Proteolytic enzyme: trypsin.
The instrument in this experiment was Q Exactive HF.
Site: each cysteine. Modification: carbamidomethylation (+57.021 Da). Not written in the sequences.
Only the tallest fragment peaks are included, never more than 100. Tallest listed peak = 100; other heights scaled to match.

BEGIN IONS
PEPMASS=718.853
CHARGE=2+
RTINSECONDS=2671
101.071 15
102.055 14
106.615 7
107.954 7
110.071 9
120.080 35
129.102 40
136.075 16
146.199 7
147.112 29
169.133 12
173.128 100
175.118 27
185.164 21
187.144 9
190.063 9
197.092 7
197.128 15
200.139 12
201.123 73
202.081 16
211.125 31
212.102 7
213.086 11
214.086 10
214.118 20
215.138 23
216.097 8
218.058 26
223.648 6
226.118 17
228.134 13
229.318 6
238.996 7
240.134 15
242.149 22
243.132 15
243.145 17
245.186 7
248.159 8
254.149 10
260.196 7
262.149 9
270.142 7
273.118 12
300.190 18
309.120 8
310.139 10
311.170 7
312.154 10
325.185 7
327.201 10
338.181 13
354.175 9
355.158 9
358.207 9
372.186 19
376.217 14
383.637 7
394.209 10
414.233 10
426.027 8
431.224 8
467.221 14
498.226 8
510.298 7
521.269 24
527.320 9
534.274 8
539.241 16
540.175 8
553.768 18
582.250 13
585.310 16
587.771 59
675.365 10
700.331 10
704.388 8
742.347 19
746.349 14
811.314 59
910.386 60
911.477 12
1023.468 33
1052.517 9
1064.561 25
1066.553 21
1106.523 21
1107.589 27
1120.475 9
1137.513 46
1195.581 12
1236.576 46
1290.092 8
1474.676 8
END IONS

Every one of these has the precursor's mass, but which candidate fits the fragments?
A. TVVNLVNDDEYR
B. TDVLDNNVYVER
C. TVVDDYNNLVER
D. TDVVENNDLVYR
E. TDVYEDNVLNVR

TVVNLVNDDEYR, choice A.

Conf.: secure
Peak assignments:
102.055 → immonium E
136.075 → immonium Y
173.128 → a2+
175.118 → y1+
201.123 → b2+
300.190 → b3+
327.201 → int. VNL
338.181 → y2+
414.233 → b4+
467.221 → y3+
527.320 → b5+
582.250 → y4+
811.314 → y6+
910.386 → y7+
1023.468 → y8+
1137.513 → y9+
1236.576 → y10+
Probably mixed in: GALETNFNTLQTK/2 at m/z 718.87, with y1+ 147.112, b3+ 242.149, y2+ 248.159, y3+ 376.217, y6+ 704.388, y9+ 1066.553